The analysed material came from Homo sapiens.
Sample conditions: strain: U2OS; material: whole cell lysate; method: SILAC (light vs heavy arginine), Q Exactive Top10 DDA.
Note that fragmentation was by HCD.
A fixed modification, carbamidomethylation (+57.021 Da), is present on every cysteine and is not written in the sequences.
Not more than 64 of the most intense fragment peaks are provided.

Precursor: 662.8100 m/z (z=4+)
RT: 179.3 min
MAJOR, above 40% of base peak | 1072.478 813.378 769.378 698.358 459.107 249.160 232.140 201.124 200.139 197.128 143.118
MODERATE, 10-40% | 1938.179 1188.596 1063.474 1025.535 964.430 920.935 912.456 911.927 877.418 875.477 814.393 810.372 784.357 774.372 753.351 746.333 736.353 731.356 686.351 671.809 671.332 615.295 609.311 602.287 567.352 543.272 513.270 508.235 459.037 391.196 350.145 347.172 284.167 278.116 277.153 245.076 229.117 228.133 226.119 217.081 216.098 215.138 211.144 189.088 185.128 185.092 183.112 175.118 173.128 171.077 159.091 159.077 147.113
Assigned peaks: y1 = 175.118; y2 = 232.140; y3 = 347.172; y6 = 698.358; y7 = 813.378; y8 = 912.456; y9 = 1025.535; y9++ = 513.270; y10 = 1188.596; y13++ = 769.378; y15++ = 877.418; y16++ = 920.935; y17++ = 964.430; y19++ = 1072.478; b2 = 277.153; b3 = 391.196; y16-H2O++ = 911.927; y19-H2O++ = 1063.474; b5-NH3 = 602.287; a2 = 249.160; internal TS-H2O = 171.077; internal SP = 185.092; internal TS = 189.088; internal TL-H2O = 197.128; internal NI-CO = 200.139; internal ID-CO = 201.124; internal TL = 215.138; internal DT = 217.081; internal NI = 228.133; internal ID = 229.117; internal PDH = 350.145
Likeliest peptide: IYNIDTSSESPDHYLVDHTLDGR picked at isotope +1
Chance of being right: 80%
Also possible: IYN(+0.98)IDTSSESPDHYLVDHTLDGR (confidence 10%)
The extra dalton could be deamidation or an isotope peak.
Precursor neutral mass: 2647.211 Da (M+1 peak)